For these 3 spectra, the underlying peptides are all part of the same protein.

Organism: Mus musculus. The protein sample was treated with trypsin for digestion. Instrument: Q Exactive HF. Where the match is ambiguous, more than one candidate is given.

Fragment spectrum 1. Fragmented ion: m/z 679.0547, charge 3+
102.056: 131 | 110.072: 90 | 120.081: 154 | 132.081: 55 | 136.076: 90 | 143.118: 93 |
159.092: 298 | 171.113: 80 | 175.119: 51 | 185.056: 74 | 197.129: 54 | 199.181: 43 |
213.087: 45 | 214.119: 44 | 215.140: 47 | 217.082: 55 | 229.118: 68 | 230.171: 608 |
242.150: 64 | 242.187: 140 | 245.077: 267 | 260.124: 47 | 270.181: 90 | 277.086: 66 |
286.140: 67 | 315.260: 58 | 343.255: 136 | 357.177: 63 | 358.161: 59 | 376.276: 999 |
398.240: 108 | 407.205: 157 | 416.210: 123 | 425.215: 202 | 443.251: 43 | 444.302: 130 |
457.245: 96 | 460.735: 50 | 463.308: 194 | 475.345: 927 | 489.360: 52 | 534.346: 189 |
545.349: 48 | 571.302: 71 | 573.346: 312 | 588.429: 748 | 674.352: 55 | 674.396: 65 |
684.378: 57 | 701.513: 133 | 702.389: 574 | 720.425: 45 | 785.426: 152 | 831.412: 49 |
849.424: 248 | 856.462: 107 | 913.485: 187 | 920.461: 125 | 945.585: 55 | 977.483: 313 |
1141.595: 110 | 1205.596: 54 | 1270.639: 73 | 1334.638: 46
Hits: {"[TMT6plex]-LTEEM[Oxidation]AGLDEIIVK[TMT6plex]": 0.99}
Peak annotations: 376.276 y1 | 475.345 y2 | 588.429 y3 | 230.171 intact tag | 702.389 b4 | 977.483 b7 | 573.346 b3 | 245.077 internal DE | 849.424 b5 | 913.485 b7-64 | 785.426 b5-64 | 343.255 b1 | 701.513 y4 | 102.056 imm. E | 444.302 b2 | 920.461 b6 | 1141.595 b9-64 | 856.462 b6-64 | 143.118 internal GL-28 | 171.113 internal GL | 1270.639 b10-64 | 229.118 internal LD | 286.140 internal GLD | 277.086 internal EM[Oxidation] | 674.396 a4 | 242.150 internal AGL | 357.177 internal AGLD | 358.161 internal LDE | 315.260 a1 | 684.378 b4-18 | 217.082 internal DE-28 | 945.585 y6 | 1205.596 b9 | 831.412 b5-18 | 545.349 a3 | 1334.638 b10

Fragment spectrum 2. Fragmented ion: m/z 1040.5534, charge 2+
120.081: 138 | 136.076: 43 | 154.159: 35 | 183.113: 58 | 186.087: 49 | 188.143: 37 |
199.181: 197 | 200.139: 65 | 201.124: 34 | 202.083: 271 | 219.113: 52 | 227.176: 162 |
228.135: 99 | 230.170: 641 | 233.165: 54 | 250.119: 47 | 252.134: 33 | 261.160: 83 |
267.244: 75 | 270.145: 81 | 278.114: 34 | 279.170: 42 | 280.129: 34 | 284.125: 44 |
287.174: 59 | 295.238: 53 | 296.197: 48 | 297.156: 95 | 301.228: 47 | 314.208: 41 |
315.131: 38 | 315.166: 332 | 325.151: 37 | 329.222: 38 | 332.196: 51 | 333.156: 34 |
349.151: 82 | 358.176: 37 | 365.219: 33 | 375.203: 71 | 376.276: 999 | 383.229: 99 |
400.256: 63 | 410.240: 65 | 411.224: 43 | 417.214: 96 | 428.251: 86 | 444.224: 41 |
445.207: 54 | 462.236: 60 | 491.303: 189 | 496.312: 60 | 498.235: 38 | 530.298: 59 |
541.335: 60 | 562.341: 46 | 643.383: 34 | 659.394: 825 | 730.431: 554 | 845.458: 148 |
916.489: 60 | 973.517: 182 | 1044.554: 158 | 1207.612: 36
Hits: {"LLSNLFANYAGADAPADK[TMT6plex]": 0.99}
Peak annotations: 376.276 y1 | 659.394 y4 | 230.170 intact tag | 730.431 y5 | 315.166 internal LSN | 202.083 internal SN | 199.181 a2 | 491.303 y2 | 973.517 y8 | 227.176 b2 | 1044.554 y9 | 845.458 y6 | 120.081 imm. F | 228.135 internal NL | 297.156 internal LSN-18 | 428.251 b4 | 261.160 internal LF | 349.151 internal ANY | 375.203 internal NLF | 410.240 b4-18 | 200.139 internal NL-28 | 400.256 a4 | 916.489 y7 | 462.236 internal SNLF | 541.335 b5 | 183.113 internal LS-18 | 233.165 internal LF-28 | 219.113 internal FA | 332.196 internal LFA | 186.087 internal AN | 296.197 b3-18 | 250.119 internal NY-28 | 562.341 y3 | 284.125 internal DAP | 136.076 imm. Y | 411.224 b4-17 | 314.208 b3 | 315.131 internal AGAD | 1207.612 y10 | 278.114 internal NY | 333.156 internal FAN | 201.124 internal LS

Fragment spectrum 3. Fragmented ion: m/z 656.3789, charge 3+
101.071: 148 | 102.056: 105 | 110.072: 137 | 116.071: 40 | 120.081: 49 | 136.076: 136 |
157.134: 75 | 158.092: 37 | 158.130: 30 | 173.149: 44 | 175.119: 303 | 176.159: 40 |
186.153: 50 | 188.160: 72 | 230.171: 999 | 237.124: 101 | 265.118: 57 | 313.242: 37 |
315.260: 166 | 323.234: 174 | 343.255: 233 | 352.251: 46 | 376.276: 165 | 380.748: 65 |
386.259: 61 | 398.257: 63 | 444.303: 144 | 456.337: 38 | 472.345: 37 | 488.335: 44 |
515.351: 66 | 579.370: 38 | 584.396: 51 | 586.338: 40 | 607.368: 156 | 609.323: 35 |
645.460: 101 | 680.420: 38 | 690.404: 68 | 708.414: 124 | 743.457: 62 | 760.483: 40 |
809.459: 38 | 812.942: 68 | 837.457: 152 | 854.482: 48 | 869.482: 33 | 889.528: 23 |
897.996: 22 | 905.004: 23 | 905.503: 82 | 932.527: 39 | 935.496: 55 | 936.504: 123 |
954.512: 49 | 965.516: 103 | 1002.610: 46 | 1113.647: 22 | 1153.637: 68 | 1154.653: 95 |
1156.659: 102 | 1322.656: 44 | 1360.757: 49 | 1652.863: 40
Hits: {"[TMT6plex]-LTYTQ[Deamidated]QLEDLK[TMT6plex]R": 0.95}
Peak annotations: 230.171 intact tag | 175.119 y1 | 343.255 b1 | 323.234 y3^2 | 315.260 a1 | 607.368 b3 | 837.457 b5 | 101.071 imm. Q | 444.303 b2 | 136.076 imm. Y | 708.414 b4 | 102.056 imm. E | 965.516 b6 | 645.460 y3 | 237.124 internal TY-28 | 812.942 y11^2 | 690.404 b4-18 | 515.351 y2-17 | 380.748 y4^2 | 743.457 y4-17 | 265.118 internal TY | 1360.757 y9 | 1002.610 y6 | 760.483 y4 | 579.370 a3 | 809.459 a5 | 680.420 a4 | 158.092 y1-17 | 889.528 y5 | 1113.647 y7-17

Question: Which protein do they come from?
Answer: Myosin-7 (Myh7, Q91Z83).